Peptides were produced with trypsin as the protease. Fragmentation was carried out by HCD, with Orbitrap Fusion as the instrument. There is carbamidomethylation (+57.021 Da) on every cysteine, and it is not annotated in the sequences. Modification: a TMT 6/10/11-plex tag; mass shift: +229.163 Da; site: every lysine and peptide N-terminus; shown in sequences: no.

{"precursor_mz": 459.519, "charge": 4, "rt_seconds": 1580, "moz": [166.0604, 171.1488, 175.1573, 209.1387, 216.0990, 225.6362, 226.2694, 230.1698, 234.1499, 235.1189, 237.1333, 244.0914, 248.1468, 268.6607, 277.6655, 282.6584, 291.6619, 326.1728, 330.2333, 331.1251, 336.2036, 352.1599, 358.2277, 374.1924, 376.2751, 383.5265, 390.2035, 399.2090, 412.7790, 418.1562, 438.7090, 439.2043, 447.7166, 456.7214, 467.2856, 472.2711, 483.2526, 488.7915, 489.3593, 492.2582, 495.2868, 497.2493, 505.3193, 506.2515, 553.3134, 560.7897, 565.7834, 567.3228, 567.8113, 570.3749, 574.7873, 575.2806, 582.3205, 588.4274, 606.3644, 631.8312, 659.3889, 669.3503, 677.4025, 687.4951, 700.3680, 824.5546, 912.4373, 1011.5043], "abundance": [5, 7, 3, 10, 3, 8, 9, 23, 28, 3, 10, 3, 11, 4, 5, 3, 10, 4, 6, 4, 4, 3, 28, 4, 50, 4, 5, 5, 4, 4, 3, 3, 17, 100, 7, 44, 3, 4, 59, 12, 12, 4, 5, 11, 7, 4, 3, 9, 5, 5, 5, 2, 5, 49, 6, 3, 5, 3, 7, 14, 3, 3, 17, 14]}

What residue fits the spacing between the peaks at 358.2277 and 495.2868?
Between the peaks lies a gap of 137.0591, matching histidine (H), for which the residue mass is 137.0589.

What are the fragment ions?
376.28 (y1), 489.36 (y2), 588.43 (y3), 687.50 (y4), 824.55 (y5), 412.78 (y5 2+), 358.23 (b1), 495.29 (b2), 248.15 (b2 2+), 582.32 (b3), 291.66 (b3 2+), 669.35 (b4), 399.21 (b5 2+), 912.44 (b6), 456.72 (b6 2+), 1011.50 (b7), 506.25 (b7 2+), 574.79 (b8 2+), 383.53 (b8 3+), 282.66 (b3-H2O 2+), 326.17 (b4-H2O 2+), 390.20 (b5-H2O 2+), 447.72 (b6-H2O 2+), 497.25 (b7-H2O 2+), 565.78 (b8-H2O 2+), 330.23 (a1), 209.14 (VH-CO internal), 216.10 (SQ internal), 237.13 (VH internal), 244.09 (QD internal), 331.13 (SQD internal), 336.20 (VHV internal), 352.16 (DVH internal), 418.16 (SSQD internal), 230.17 (intact tag)

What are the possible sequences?
- QHSSQDVHVVLK, 0.99

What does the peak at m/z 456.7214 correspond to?
That's b6 2+ at m/z 456.7214, in other words the first 6 residues (QHSSQD), charge 2+.

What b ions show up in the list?
b1, b2, b3, b4, b5, b6, b7 and b8.

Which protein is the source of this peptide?
NSFL1 cofactor p47 (NSFL1C, Q9UNZ2), residues 174 to 185.